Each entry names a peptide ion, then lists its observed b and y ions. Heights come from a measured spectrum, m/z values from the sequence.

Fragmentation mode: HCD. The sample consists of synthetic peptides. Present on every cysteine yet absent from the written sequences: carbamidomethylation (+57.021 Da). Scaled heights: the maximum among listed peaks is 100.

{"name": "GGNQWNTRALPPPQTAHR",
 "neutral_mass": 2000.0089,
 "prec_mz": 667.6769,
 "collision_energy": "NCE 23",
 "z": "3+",
 "x": [355.191,357.152,403.717,452.243,493.234,549.776,598.302,646.828,709.374,729.900,806.427,822.940,886.969,903.480,985.460,1098.544],
 "h": [1,1,7,100,13,25,13,5,7,5,19,6,2,60,7,37],
 "assignment": ["y(6) 2+","b(4)","y(7) 2+","y(8) 2+","b(9) 2+","b(10) 2+","b(11) 2+","b(12) 2+","y(6)","y(13) 2+","y(7)","y(14) 2+","y(15) 2+","y(8)","b(9)","b(10)"]}

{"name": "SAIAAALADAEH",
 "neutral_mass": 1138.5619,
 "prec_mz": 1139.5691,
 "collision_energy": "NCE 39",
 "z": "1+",
 "x": [156.077,159.076,272.160,285.119,343.198,356.156,414.235,471.183,485.272,542.221,598.356,655.305,726.342],
 "h": [100,11,45,15,33,16,39,12,27,11,3,4,2],
 "assignment": ["y(1)","b(2)","b(3)","y(2)","b(4)","y(3)","b(5)","y(4)","b(6)","y(5)","b(7)","y(6)","y(7)"]}

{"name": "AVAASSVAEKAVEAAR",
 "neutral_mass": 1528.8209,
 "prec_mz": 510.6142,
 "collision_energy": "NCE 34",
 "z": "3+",
 "x": [159.100,171.113,175.119,242.150,246.156,273.156,313.187,317.193,372.722,400.219,437.243,446.236,472.762,487.251,522.296,545.304,565.812,586.320,609.328,616.341,644.846,680.365,729.899,744.436,873.479,914.494,944.516,1043.584,1130.616,1217.648],
 "h": [1,57,10,18,2,1,5,12,4,2,2,12,14,2,11,16,16,1,44,37,36,100,1,24,23,1,42,8,4,3],
 "assignment": ["y(3) 2+","b(2)","y(1)","b(3)","y(2)","y(5) 2+","b(4)","y(3)","y(7) 2+","b(5)","y(8) 2+","y(4)","y(9) 2+","b(6)","y(10) 2+","y(5)","y(11) 2+","b(7)","y(12) 2+","y(6)","y(13) 2+","y(14) 2+","y(15) 2+","y(7)","y(8)","b(10)","y(9)","y(10)","y(11)","y(12)"]}

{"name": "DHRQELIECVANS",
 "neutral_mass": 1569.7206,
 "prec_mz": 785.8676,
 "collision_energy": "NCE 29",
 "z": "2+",
 "x": [106.050,220.093,253.093,291.130,390.193,390.198,446.735,511.257,537.253,591.272,640.806,666.295,676.325,728.354,733.346,779.379,892.464,1021.506,1181.537,1351.642],
 "h": [10,12,9,9,16,16,17,39,7,100,37,17,45,29,24,24,38,27,6,10],
 "assignment": ["y(1)","y(2)","b(2)","y(3)","b(6) 2+","y(4)","b(7) 2+","b(8) 2+","b(4)","b(9) 2+","b(10) 2+","b(5)","b(11) 2+","y(12) 2+","b(12) 2+","b(6)","b(7)","b(8)","b(9)","b(11)"]}

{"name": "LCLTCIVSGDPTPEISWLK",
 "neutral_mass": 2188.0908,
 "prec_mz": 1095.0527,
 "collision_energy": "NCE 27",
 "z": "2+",
 "x": [147.113,260.197,274.122,387.206,446.276,488.254,533.308,646.392,648.284,761.368,860.437,872.488,947.469,1004.490,1070.588,1119.517,1185.615,1242.636,1317.618,1329.668,1428.737,1541.821,1701.852,1802.899],
 "h": [4,10,36,19,9,24,34,10,27,22,20,39,6,3,100,13,17,43,5,86,60,16,14,4],
 "assignment": ["y(1)","y(2)","b(2)","b(3)","y(3)","b(4)","y(4)","y(5)","b(5)","b(6)","b(7)","y(7)","b(8)","b(9)","y(9)","b(10)","y(10)","y(11)","b(12)","y(12)","y(13)","y(14)","y(15)","y(16)"]}

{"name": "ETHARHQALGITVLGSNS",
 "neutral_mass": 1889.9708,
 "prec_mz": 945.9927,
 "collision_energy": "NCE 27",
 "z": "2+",
 "x": [220.093,307.125,364.146,368.156,439.194,477.230,522.770,551.281,576.299,595.295,607.823,658.347,677.346,707.881,732.354,762.418,764.423,792.934,830.948,836.450,847.452,860.412,881.471,893.471,931.449,960.536,1031.573,1044.533,1101.555,1214.639,1296.691,1315.687,1414.755,1452.792,1523.829,1527.839,1584.860],
 "h": [9,5,9,8,7,41,11,31,14,14,42,91,24,69,16,3,100,49,20,23,11,25,8,47,19,8,3,40,10,39,3,10,23,4,3,8,3],
 "assignment": ["y(2)","y(3)","y(4)","b(3)","b(4)","y(5)","b(9) 2+","b(10) 2+","y(6)","b(5)","b(11) 2+","b(12) 2+","y(7)","b(13) 2+","b(6)","y(15) 2+","b(14) 2+","b(15) 2+","y(16) 2+","b(16) 2+","y(9)","b(7)","y(17) 2+","b(17) 2+","b(8)","y(10)","y(11)","b(9)","b(10)","b(11)","y(13)","b(12)","b(13)","y(14)","y(15)","b(14)","b(15)"]}

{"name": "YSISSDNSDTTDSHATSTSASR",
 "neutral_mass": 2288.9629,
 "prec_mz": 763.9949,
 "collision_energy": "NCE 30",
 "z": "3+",
 "x": [175.119,251.103,262.151,333.188,364.187,420.220,451.219,459.225,502.741,521.268,560.255,608.300,610.779,661.303,709.348,718.816,762.332,780.385,819.354,876.867,917.444,920.383,963.899,1004.476,1020.441,1063.957,1119.503,1220.550,1321.598,1436.625,1523.657],
 "h": [4,32,2,3,3,7,6,4,4,5,4,12,6,21,19,12,21,24,24,26,12,50,100,14,23,11,8,7,6,2,3],
 "assignment": ["y(1)","b(2)","y(2)","y(3)","b(3)","y(4)","b(4)","y(9) 2+","y(10) 2+","y(5)","y(11) 2+","y(6)","y(12) 2+","y(13) 2+","y(7)","y(14) 2+","y(15) 2+","y(8)","y(16) 2+","y(17) 2+","y(9)","y(18) 2+","y(19) 2+","y(10)","y(20) 2+","y(21) 2+","y(11)","y(12)","y(13)","y(14)","y(15)"]}

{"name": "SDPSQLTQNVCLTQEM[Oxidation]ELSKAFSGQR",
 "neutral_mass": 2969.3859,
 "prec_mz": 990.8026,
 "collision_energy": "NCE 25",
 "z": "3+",
 "x": [175.119,515.210,628.294,665.337,729.341,814.391,857.400,950.948,1000.482,1057.504,1121.533,1172.057,1228.599,1336.144],
 "h": [20,19,54,21,21,24,12,64,34,52,39,100,64,19],
 "assignment": ["y(1)","b(5)","b(6)","y(6)","b(7)","y(14) 2+","b(8)","y(16) 2+","y(17) 2+","y(18) 2+","y(19) 2+","y(20) 2+","y(21) 2+","y(23) 2+"]}

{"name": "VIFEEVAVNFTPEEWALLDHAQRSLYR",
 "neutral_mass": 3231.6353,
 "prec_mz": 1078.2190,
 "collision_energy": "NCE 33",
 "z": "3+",
 "x": [175.119,213.160,360.228,489.271,515.781,538.298,573.294,618.313,686.378,717.382,788.419,814.936,879.458,992.505,1030.554,1043.029,1116.563,1173.585,1223.119,1258.638,1308.172,1372.693,1437.214,1510.749],
 "h": [36,53,14,18,34,6,8,31,9,12,19,16,18,43,70,34,32,85,58,100,31,21,8,16],
 "assignment": ["y(1)","b(2)","b(3)","b(4)","y(8) 2+","y(4)","y(9) 2+","b(5)","y(11) 2+","b(6)","b(7)","y(13) 2+","y(14) 2+","y(16) 2+","y(8)","y(17) 2+","y(18) 2+","y(19) 2+","y(20) 2+","y(21) 2+","y(22) 2+","y(23) 2+","y(24) 2+","y(25) 2+"]}

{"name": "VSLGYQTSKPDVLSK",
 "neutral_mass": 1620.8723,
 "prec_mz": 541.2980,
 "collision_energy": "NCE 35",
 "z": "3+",
 "x": [147.113,187.108,234.145,347.229,357.213,446.297,487.779,520.277,551.809,633.340,658.377,661.851,718.393,761.909,786.472,873.504,974.552,1102.610,1176.589],
 "h": [73,66,71,24,7,27,7,8,19,32,61,100,47,65,10,28,38,9,7],
 "assignment": ["y(1)","b(2)","y(2)","y(3)","b(4)","y(4)","y(9) 2+","b(5)","y(10) 2+","y(11) 2+","y(6)","y(12) 2+","y(13) 2+","y(14) 2+","y(7)","y(8)","y(9)","y(10)","b(11)"]}

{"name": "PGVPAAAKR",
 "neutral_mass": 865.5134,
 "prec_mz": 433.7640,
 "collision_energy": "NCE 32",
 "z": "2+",
 "x": [155.081,175.119,254.150,307.193,351.203,445.288,493.277,516.325,564.314,613.378,692.409,712.446,769.468],
 "h": [47,12,31,14,4,3,2,6,1,83,100,3,11],
 "assignment": ["b(2)","y(1)","b(3)","y(6) 2+","b(4)","y(4)","b(6)","y(5)","b(7)","y(6)","b(8)","y(7)","y(8)"]}

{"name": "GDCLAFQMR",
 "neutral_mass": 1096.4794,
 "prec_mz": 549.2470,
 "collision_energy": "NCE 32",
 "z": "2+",
 "x": [173.056,175.119,291.147,306.159,333.086,434.218,446.170,463.223,517.208,581.286,652.324,664.276,765.408,925.438],
 "h": [7,10,1,9,36,14,2,3,2,52,100,1,37,9],
 "assignment": ["b(2)","y(1)","y(4) 2+","y(2)","b(3)","y(3)","b(4)","y(7) 2+","b(5)","y(4)","y(5)","b(6)","y(6)","y(7)"]}

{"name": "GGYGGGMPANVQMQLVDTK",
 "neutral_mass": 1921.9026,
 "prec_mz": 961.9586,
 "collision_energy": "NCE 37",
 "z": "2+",
 "x": [115.050,147.113,248.160,278.114,335.135,363.187,392.156,449.178,462.256,575.340,580.218,703.398,748.308,834.439,962.498,1061.566,1175.609,1246.646,1343.699],
 "h": [4,29,100,18,21,72,4,21,41,43,7,24,5,38,43,18,11,9,46],
 "assignment": ["b(2)","y(1)","y(2)","b(3)","b(4)","y(3)","b(5)","b(6)","y(4)","y(5)","b(7)","y(6)","b(9)","y(7)","y(8)","y(9)","y(10)","y(11)","y(12)"]}